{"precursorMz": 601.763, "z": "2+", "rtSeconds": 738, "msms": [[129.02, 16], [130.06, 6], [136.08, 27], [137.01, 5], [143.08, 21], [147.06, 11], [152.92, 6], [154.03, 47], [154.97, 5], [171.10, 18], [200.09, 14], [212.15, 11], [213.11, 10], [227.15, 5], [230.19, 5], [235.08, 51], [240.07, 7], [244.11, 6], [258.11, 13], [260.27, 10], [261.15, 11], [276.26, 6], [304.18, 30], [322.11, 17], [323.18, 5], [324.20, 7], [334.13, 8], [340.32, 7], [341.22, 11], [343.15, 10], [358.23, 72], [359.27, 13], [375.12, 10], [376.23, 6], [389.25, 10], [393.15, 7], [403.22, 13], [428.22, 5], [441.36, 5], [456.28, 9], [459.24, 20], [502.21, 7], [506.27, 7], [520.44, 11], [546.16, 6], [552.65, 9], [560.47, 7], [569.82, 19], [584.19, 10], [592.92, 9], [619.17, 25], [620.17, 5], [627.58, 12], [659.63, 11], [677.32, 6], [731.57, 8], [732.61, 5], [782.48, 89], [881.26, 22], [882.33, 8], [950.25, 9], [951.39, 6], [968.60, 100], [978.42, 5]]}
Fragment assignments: 968.60 = y8, 782.48 = y6, 358.23 = y3, 235.08 = b2, 304.18 = b3-H2O, 136.08 = imm(Y), 619.17 = y5, 881.26 = y7, 459.24 = y4, 322.11 = b3, 129.02 = y1-H2O, 403.22 = b4-H2O, 359.27 = y3 iso1, 341.22 = y3-NH3, 147.06 = y1, 261.15 = y2, 584.19 = b5, 592.92 = precursor-H2O²⁺, 882.33 = y7 iso1, 393.15 = a4, 340.32 = y3-H2O, 244.11 = y2-NH3, 620.17 = y5 iso1
Proposed sequence: SM[Oxidation]SVYC[Carbamidomethyl]TPNK
Confidence: 0.99
Alternative assignments: none
Mods: oxidation on M2 and carbamidomethylation on C6 | Elemental formula: C49H79N13O18S2 | Calculated monoisotopic mass: 1201.5107 Da | Bonds covered: 8 of 9 | Protein's organism: Homo sapiens | Measured neutral mass: 1201.511 Da

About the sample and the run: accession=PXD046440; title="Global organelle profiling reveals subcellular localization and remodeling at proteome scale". Species in the dataset: Homo sapiens and Human coronavirus OC43. Sample details: strain: HEK293; material: cells. Digestion protease: trypsin. Fragment spectra were generated by HCD and measured on Orbitrap Fusion Lumos. Expect fragment mass errors of up to 0.5 m/z.